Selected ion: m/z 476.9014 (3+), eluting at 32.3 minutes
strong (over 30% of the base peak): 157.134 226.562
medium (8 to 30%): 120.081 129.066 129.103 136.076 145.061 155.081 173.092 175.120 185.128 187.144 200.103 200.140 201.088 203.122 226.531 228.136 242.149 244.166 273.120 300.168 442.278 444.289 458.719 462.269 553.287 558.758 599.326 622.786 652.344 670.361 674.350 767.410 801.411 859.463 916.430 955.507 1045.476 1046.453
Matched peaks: y1 175.120; y4 462.269; y5 599.326; y5^2 300.168; y6 670.361; y7 801.411; y8 916.430; y8^2 458.719; y9 1045.476; y10^2 558.758; y12^2 622.786; b2 185.128; b3 242.149; y6-18 652.344; a2 157.134; GA internal 129.066; AE-28 internal 173.092; GAA internal 200.103; AE internal 201.088
Likeliest peptide: ALGAAEDMAHSSLR
Certainty: high
Competing matches: none found
Formula: C58H97N19O21S
Share of listed intensity explained: 57%
Cleavages seen: 10 of 13
Observed mass: 1427.682 Da
Residues the ladder does not order: A1-L2, S11-L13

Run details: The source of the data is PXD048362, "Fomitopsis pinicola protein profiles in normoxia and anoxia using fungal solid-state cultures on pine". The sample originates from Fomitopsis pinicola. Digestion of the proteins employed trypsin. MS/MS acquired on Orbitrap Exploris 480.